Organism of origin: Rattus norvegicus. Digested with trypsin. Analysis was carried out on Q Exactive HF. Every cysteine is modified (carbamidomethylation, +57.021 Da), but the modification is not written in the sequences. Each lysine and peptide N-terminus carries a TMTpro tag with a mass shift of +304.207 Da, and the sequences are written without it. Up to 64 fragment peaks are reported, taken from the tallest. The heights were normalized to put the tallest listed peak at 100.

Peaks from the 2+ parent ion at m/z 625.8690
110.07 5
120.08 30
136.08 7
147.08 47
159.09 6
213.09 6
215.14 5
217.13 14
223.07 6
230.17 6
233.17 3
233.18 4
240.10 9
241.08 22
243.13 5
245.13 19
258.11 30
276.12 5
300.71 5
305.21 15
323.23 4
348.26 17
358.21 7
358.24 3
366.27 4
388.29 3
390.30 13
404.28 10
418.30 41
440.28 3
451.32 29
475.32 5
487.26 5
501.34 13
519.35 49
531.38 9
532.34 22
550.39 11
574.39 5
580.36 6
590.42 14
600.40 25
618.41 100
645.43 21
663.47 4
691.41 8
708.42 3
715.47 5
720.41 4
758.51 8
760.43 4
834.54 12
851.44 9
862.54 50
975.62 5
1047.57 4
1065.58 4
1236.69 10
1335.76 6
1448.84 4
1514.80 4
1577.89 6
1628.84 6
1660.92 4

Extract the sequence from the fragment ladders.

The neutral mass is 1249.723 Da for the 2+ precursor at m/z 625.8690.

b ions, from the N-terminus, starting at a proton (1.007):
b1 418.30: +417.29 = L/I with the terminal +304.21
b2 519.35: +101.05 = T
b3 618.41: +99.06 = V
b4 715.47: +97.06 = P
b5 862.54: +147.07 = F
b6 975.62: +113.08 = L/I
The gap from the last b ion to the whole peptide (MH+, less water) is 257.10, which corresponds to possibly A + W, or C(+57.02) + P, or E + Q

The steps fix LTVPFL(257.10 Da), where a mass stands for residues that they leave open. Mass does not tell L from I, so L stands for either.

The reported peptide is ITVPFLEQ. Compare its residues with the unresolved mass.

EQ accounts for the 257.10 gap (calc. 257.101).
Its calculated mass is 1249.724 Da, and the precursor gives 1249.723.

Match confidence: 0.99
Identified fragments:
| m/z | ion |
|---|---|
| 120.08 | immonium F |
| 147.08 | y1 |
| 215.14 | internal LE-CO |
| 217.13 | internal PF-CO |
| 243.13 | internal LE |
| 245.13 | internal PF |
| 258.11 | y2-H2O |
| 276.12 | y2 |
| 305.21 | whole tag |
| 358.21 | internal PFL |
| 390.30 | a1 |
| 418.30 | b1 |
| 487.26 | internal PFLE |
| 501.34 | b2-H2O |
| 519.35 | b2 |
| 590.42 | a3 |
| 600.40 | b3-H2O |
| 618.41 | b3 |
| 715.47 | b4 |
| 834.54 | a5 |
| 862.54 | b5 |
| 975.62 | b6 |